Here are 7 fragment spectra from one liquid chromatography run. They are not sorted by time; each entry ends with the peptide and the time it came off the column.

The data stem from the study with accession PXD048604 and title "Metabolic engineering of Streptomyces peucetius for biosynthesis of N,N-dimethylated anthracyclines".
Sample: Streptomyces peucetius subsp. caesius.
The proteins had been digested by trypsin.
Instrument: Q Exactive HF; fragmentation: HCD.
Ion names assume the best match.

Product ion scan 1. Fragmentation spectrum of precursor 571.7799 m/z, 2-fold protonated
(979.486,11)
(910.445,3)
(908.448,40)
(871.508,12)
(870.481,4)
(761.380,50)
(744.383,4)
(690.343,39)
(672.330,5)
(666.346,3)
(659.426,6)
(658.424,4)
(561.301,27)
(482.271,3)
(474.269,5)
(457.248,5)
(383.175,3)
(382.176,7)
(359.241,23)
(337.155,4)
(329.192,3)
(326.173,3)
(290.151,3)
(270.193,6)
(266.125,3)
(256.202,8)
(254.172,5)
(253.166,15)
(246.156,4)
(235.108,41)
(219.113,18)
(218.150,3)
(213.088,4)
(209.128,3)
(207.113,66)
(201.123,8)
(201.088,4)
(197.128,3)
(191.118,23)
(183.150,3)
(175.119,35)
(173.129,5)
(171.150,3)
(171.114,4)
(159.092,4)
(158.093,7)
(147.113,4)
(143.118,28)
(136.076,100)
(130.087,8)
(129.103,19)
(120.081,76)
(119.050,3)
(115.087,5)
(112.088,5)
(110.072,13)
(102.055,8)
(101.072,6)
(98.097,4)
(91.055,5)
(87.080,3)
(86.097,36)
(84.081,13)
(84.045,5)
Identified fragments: 84.045 -> immonium E-H2O, 86.097 -> immonium L/I, 102.055 -> immonium E, 112.088 -> immonium R-NH3, 120.081 -> immonium F, 136.076 -> immonium Y, 158.093 -> y1-NH3, 175.119 -> y1, 191.118 -> internal AF-CO, 201.088 -> internal AE, 207.113 -> a2, 219.113 -> internal AF, 235.108 -> b2, 246.156 -> y2, 290.151 -> internal AFA, 359.241 -> y3, 382.176 -> b3, 474.269 -> y4, 561.301 -> y5, 672.330 -> y6-H2O, 690.343 -> y6, 761.380 -> y7, 908.448 -> y8, 979.486 -> y9
Call: YAFAESDLAR
Est. probability: 99%
Recorded at 37.9 min

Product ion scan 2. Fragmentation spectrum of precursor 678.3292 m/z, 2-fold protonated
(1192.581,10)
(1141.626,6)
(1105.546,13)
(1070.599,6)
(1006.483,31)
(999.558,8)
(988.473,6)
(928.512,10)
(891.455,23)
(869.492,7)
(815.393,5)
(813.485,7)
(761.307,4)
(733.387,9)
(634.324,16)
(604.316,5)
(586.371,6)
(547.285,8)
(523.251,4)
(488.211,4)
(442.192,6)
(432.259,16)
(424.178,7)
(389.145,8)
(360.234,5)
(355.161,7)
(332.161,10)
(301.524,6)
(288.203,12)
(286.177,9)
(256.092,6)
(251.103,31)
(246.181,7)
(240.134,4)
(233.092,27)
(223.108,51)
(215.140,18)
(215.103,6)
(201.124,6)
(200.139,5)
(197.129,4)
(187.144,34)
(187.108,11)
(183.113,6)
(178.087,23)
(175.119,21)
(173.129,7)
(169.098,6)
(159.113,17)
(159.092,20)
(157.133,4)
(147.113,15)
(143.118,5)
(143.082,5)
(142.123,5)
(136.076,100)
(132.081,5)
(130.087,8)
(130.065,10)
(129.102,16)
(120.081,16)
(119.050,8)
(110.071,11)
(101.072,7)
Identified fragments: 129.102 -> y1-H2O, 130.087 -> y1-NH3, 136.076 -> immonium Y, 147.113 -> y1, 159.092 -> immonium W, 159.113 -> internal SV-CO, 169.098 -> internal SV-H2O, 173.129 -> internal TV-CO, 183.113 -> internal TV-H2O, 187.108 -> internal SV, 201.124 -> internal TV, 215.103 -> internal VD, 223.108 -> a2, 233.092 -> b2-H2O, 246.181 -> y2, 251.103 -> b2, 332.161 -> b3-H2O, 389.145 -> internal SDW, 432.259 -> y3, 488.211 -> internal VSDW, 547.285 -> y4, 634.324 -> y5, 733.387 -> y6, 891.455 -> y8, 988.473 -> y9-H2O, 1006.483 -> y9, 1105.546 -> y10, 1192.581 -> y11
Call: YSVDGTVSDWVK
Est. probability: 99%
Recorded at 46.6 min

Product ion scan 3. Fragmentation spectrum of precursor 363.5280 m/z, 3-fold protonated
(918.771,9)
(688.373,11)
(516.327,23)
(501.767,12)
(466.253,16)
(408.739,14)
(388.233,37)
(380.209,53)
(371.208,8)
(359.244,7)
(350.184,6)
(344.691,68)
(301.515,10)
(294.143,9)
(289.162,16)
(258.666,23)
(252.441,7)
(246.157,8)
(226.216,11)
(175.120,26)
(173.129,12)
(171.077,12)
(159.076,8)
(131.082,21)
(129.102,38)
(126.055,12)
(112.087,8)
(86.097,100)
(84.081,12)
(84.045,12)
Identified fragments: 84.045 -> immonium E-H2O, 84.081 -> immonium K-NH3, 86.097 -> immonium L/I, 112.087 -> immonium R-NH3, 175.120 -> y1, 258.666 -> y4 2+, 289.162 -> y2, 344.691 -> y6 2+, 371.208 -> y3-NH3, 380.209 -> y7 2+, 388.233 -> y3, 516.327 -> y4, 688.373 -> y6
Call: ESLAGDKVNR
Est. probability: 99%
Recorded at 18.3 min

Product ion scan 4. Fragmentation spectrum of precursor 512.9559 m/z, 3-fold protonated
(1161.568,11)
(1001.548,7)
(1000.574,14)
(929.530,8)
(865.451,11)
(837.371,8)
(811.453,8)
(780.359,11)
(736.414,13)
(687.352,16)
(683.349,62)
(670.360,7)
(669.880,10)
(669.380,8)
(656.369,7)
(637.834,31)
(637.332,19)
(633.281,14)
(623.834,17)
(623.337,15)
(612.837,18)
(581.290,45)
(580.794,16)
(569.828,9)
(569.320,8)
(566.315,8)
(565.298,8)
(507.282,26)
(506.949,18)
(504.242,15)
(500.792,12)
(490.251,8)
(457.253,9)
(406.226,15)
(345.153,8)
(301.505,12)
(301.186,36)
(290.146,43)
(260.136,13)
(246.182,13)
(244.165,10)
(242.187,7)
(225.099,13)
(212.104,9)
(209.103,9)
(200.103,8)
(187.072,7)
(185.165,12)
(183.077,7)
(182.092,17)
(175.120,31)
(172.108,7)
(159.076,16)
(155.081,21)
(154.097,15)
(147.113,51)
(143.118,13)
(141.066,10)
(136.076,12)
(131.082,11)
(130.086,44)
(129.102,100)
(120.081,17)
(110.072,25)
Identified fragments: 110.072 -> immonium H, 129.102 -> y1-H2O, 130.086 -> y1-NH3, 147.113 -> y1, 172.108 -> a2, 182.092 -> b2-H2O, 183.077 -> b2-NH3, 200.103 -> b2, 246.182 -> y2, 260.136 -> b5-H2O 2+, 500.792 -> y9 2+, 506.949 -> p-H2O 3+, 507.282 -> p-NH3 3+, 569.320 -> y10 2+, 580.794 -> b11-H2O 2+, 581.290 -> b11-NH3 2+, 612.837 -> y11 2+, 637.332 -> b12-H2O 2+, 637.834 -> b12-NH3 2+, 669.380 -> y12 2+, 669.880 -> y12 2+ isotope, 687.352 -> b13-NH3 2+, 929.530 -> y8, 1000.574 -> y9, 1161.568 -> b11-NH3
Call: QAISHAIDREGIVK
Est. probability: 99%
Recorded at 27.5 min

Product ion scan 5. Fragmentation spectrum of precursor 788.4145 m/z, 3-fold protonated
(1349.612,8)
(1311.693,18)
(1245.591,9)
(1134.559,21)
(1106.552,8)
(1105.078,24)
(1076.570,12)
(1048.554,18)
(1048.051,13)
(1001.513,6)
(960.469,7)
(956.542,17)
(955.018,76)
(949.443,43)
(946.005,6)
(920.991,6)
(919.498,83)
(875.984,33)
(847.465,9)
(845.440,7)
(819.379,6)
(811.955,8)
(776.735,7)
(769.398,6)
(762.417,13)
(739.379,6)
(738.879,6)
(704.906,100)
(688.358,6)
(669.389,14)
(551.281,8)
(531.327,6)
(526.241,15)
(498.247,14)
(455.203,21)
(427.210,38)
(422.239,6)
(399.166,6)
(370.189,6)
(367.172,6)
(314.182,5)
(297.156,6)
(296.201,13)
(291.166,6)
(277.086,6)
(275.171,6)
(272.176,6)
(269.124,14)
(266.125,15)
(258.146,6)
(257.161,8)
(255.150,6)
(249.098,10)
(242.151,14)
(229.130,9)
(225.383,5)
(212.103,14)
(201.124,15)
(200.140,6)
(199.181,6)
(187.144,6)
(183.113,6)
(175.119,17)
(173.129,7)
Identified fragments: 175.119 -> y1, 212.103 -> b3, 258.146 -> internal VAS, 269.124 -> b4, 297.156 -> internal APQ, 427.210 -> a5, 455.203 -> b5, 498.247 -> a6, 526.241 -> b6, 669.389 -> y13 2+, 704.906 -> y14 2+, 762.417 -> y15 2+, 811.955 -> y16 2+, 847.465 -> y17 2+, 875.984 -> y18 2+, 919.498 -> y19 2+, 946.005 -> y20-H2O 2+, 955.018 -> y20 2+, 956.542 -> y10, 1048.051 -> y21 2+, 1048.554 -> y21 2+ isotope, 1076.570 -> y22 2+, 1105.078 -> y23 2+
Call: GPGGWASGAVDAPQRPAGVVTVASR
Est. probability: 98%
Probable second peptide in the scan: VTIQGKPWDEFQK, 2+, precursor 788.41. Ions: 201.124 -> b2, 275.171 -> y2, 422.239 -> y3, 551.281 -> y4, 949.443 -> y7, 1134.559 -> y9
Recorded at 41.1 min

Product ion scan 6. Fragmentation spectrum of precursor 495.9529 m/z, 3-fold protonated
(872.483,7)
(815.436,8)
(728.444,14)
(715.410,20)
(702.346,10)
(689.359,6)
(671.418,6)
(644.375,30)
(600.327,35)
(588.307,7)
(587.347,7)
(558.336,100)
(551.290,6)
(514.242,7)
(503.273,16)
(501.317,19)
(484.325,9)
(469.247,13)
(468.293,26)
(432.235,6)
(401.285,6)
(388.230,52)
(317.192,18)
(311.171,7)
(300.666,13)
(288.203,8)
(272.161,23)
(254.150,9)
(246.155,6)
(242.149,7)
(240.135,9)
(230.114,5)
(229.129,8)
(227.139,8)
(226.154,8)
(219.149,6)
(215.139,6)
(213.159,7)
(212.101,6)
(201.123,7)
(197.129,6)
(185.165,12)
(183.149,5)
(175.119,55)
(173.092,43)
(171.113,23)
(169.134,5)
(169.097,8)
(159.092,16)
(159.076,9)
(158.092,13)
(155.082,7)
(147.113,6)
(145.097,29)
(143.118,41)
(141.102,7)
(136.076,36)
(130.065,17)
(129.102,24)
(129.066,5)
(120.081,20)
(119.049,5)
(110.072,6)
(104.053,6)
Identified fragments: 129.066 -> internal GA, 143.118 -> internal AV-CO, 145.097 -> a2, 155.082 -> b2-H2O, 158.092 -> y1-NH3, 159.076 -> internal TG, 171.113 -> internal AV, 173.092 -> b2, 175.119 -> y1, 185.165 -> internal VI-CO, 197.129 -> internal IT-H2O, 212.101 -> internal TGA-H2O, 213.159 -> internal VI, 215.139 -> internal IT, 229.129 -> y2-NH3, 230.114 -> internal TGA, 242.149 -> internal GLA, 246.155 -> y2, 254.150 -> b3-H2O, 272.161 -> b3, 317.192 -> y3, 388.230 -> y4, 501.317 -> y5, 558.336 -> y6, 671.418 -> y7, 728.444 -> y8, 815.436 -> b10, 872.483 -> y10
Call: TAVITGAGSGIGLAAAR
Est. probability: 99%
Recorded at 42.2 min

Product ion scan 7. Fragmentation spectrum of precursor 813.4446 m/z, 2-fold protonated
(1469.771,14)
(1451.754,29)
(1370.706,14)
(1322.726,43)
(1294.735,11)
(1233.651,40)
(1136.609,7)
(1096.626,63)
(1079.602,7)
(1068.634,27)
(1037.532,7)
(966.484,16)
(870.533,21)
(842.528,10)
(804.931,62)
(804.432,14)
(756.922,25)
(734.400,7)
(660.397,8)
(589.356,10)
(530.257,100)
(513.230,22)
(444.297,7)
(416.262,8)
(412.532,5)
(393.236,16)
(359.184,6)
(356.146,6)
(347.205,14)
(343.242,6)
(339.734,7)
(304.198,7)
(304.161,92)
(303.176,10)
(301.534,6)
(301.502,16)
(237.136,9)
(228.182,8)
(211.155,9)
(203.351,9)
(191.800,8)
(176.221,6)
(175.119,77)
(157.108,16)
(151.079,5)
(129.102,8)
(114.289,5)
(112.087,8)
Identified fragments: 112.087 -> immonium R-NH3, 157.108 -> y1-H2O, 175.119 -> y1, 228.182 -> a2, 237.136 -> internal VH, 304.161 -> y2, 356.146 -> internal EPE, 393.236 -> b3, 513.230 -> y4-NH3, 530.257 -> y4, 589.356 -> b5, 660.397 -> b6, 804.432 -> p-H2O 2+, 804.931 -> p-NH3 2+, 870.533 -> b8, 966.484 -> y8, 1037.532 -> y9, 1068.634 -> a10, 1079.602 -> b10-NH3, 1096.626 -> b10, 1136.609 -> y10, 1233.651 -> y11, 1294.735 -> a12, 1322.726 -> b12, 1370.706 -> y12, 1451.754 -> b13, 1469.771 -> y13
Call: RVHPVAPLPEPEER
Est. probability: 99%
Recorded at 29.5 min